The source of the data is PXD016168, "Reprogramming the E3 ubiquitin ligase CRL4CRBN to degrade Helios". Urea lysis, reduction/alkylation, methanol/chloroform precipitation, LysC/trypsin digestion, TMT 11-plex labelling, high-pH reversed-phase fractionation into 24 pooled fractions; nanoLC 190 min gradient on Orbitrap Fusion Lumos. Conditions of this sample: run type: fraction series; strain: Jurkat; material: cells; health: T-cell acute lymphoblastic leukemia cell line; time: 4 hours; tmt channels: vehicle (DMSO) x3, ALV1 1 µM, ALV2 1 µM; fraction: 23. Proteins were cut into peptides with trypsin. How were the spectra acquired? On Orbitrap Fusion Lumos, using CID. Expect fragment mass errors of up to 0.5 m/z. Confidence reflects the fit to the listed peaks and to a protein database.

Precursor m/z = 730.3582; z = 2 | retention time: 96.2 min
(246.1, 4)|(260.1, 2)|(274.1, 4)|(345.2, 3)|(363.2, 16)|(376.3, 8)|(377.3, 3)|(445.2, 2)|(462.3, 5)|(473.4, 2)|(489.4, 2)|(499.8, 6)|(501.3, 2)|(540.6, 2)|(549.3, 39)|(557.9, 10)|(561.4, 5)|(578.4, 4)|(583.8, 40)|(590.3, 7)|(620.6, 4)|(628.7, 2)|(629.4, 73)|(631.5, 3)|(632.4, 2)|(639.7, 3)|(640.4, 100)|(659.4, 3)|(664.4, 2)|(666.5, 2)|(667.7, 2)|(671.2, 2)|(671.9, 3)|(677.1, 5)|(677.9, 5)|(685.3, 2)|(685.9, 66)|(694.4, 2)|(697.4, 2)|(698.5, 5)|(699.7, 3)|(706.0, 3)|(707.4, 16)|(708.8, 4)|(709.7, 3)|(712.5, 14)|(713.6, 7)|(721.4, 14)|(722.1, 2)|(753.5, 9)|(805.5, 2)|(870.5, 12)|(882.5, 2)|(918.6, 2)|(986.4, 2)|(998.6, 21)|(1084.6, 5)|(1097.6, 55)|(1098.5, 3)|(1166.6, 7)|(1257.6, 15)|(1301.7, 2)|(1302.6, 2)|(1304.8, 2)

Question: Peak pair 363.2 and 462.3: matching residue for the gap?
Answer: The distance between the peaks is 99.1, which fits the residue mass of valine (V), 99.1.

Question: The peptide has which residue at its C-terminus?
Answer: A = alanine.

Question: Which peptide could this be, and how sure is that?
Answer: [TMT6plex]-NYAEYQVC[Carbamidomethyl]LA - 99%

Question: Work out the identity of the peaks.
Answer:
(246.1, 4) [?]|(260.1, 2) [?]|(274.1, 4) [?]|(345.2, 3) [y3-H2O]|(363.2, 16) [y3]|(376.3, 8) [?]|(377.3, 3) [?]|(445.2, 2) [?]|(462.3, 5) [y4]|(473.4, 2) [?]|(489.4, 2) [b2-H2O]|(499.8, 6) [?]|(501.3, 2) [?]|(540.6, 2) [?]|(549.3, 39) [?]|(557.9, 10) [?]|(561.4, 5) [b3-NH3]|(578.4, 4) [b3]|(583.8, 40) [?]|(590.3, 7) [y5]|(620.6, 4) [?]|(628.7, 2) [?]|(629.4, 73) [?]|(631.5, 3) [?]|(632.4, 2) [?]|(639.7, 3) [?]|(640.4, 100) [?]|(659.4, 3) [?]|(664.4, 2) [?]|(666.5, 2) [?]|(667.7, 2) [?]|(671.2, 2) [?]|(671.9, 3) [?]|(677.1, 5) [?]|(677.9, 5) [?]|(685.3, 2) [?]|(685.9, 66) [?]|(694.4, 2) [?]|(697.4, 2) [?]|(698.5, 5) [?]|(699.7, 3) [?]|(706.0, 3) [?]|(707.4, 16) [b4]|(708.8, 4) [?]|(709.7, 3) [?]|(712.5, 14) [?]|(713.6, 7) [?]|(721.4, 14) [prec-H2O(2+)]|(722.1, 2) [?]|(753.5, 9) [y6]|(805.5, 2) [?]|(870.5, 12) [b5]|(882.5, 2) [y7]|(918.6, 2) [?]|(986.4, 2) [?]|(998.6, 21) [b6]|(1084.6, 5) [?]|(1097.6, 55) [b7]|(1098.5, 3) [?]|(1166.6, 7) [?]|(1257.6, 15) [b8]|(1301.7, 2) [?]|(1302.6, 2) [?]|(1304.8, 2) [?]

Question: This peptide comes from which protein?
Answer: Importin subunit beta-1 (KPNB1, Q14974), residues 660 to 669.

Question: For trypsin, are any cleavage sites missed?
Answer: None were missed.

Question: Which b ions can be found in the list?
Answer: b3, b4, b5, b6, b7 and b8.